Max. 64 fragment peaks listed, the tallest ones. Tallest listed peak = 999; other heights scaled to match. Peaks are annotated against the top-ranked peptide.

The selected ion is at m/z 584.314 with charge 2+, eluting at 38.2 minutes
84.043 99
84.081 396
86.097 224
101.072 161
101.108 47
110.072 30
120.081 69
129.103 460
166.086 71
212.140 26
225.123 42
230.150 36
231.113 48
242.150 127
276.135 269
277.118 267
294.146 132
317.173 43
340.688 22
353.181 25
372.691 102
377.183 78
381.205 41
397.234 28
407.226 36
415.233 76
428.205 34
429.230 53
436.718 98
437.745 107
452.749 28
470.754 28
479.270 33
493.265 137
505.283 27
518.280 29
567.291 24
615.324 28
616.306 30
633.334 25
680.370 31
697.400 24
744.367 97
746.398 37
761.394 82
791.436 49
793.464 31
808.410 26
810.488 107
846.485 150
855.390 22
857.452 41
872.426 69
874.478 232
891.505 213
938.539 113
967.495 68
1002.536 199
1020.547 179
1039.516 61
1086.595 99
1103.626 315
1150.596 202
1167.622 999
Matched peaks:
| m/z | ion |
|---|---|
| 84.043 | immonium Q-NH3 |
| 84.081 | immonium K-NH3 |
| 86.097 | immonium L/I |
| 101.072 | immonium Q |
| 101.108 | a(1) |
| 120.081 | immonium F |
| 166.086 | y(1) |
| 212.140 | b(2)-H2O |
| 230.150 | b(2) |
| 276.135 | y(2)-H2O |
| 277.118 | y(2)-NH3 |
| 294.146 | y(2) |
| 317.173 | b(5)^2 |
| 372.691 | b(6)-NH3^2 |
| 377.183 | b(3) |
| 381.205 | b(6)^2 |
| 407.226 | y(3) |
| 429.230 | b(7)-NH3^2 |
| 437.745 | b(7)^2 |
| 493.265 | b(8)-NH3^2 |
| 505.283 | b(4) |
| 615.324 | b(5)-H2O |
| 616.306 | b(5)-NH3 |
| 633.334 | b(5) |
| 697.400 | b(6)-CH4SO |
| 744.367 | b(6)-NH3 |
| 761.394 | b(6) |
| 791.436 | y(6) |
| 846.485 | a(7) |
| 857.452 | b(7)-NH3 |
| 874.478 | b(7) |
| 938.539 | b(8)-CH4SO |
| 1002.536 | b(8) |
| 1039.516 | y(8) |
| 1167.622 | precursor |
Match: KTM(ox)KQQLQF - confident
PTMs: oxidation on M3
Theoretical neutral mass: 1166.6118 Da
Intensity explained: 64%
Bond coverage: 8 of 8
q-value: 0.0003
Protein's organism: Homo sapiens
Measured neutral mass: 1166.613 Da
Residues whose order the peaks leave open: none

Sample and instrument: Sample species: Homo sapiens. Recorded for this sample: extract: MHC class I immunoprecipitated peptides. Enzyme field: none; sample not digested. The instrument used was orbitrap.